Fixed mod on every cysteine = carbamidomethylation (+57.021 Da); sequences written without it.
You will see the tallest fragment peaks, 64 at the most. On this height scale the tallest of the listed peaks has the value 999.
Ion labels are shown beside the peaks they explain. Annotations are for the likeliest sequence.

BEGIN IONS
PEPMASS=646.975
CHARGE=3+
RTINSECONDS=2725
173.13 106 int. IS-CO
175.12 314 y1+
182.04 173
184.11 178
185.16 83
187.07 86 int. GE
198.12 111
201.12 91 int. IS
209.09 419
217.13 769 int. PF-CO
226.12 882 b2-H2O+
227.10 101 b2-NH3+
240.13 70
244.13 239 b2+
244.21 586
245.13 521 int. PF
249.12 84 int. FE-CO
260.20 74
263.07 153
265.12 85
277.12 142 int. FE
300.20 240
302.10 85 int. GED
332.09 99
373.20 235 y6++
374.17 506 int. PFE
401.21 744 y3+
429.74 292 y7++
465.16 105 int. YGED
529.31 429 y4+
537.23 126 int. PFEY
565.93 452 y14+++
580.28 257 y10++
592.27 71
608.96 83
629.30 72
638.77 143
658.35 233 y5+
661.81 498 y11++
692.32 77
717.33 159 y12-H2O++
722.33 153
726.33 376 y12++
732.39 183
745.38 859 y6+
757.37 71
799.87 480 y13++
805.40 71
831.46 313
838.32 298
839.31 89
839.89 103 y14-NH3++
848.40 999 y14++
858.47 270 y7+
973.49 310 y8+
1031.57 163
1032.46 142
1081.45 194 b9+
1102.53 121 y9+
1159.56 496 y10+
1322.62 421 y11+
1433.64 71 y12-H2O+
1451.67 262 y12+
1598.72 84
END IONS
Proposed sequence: DKPFEYGEDISEKPER (confident)
Matched intensity: 74%; Bonds covered: 13 of 15; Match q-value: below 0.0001; Protein: asparagine--tRNA ligase (EHI_126920, C4LWW8); Residues: 313-328

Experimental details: The biological source of the sample is Entamoeba histolytica HM-1:IMSS. Experimental condition: strain: HM-1:IMSS; material: trophozoites; genotype: empty vector (pEhEx-HA mock); treatment: DSP crosslinking; medium: BIS medium; extract: anti-HA co-immunoprecipitation eluate. Cleavage enzyme: trypsin. MS instrument: Orbitrap Fusion Lumos.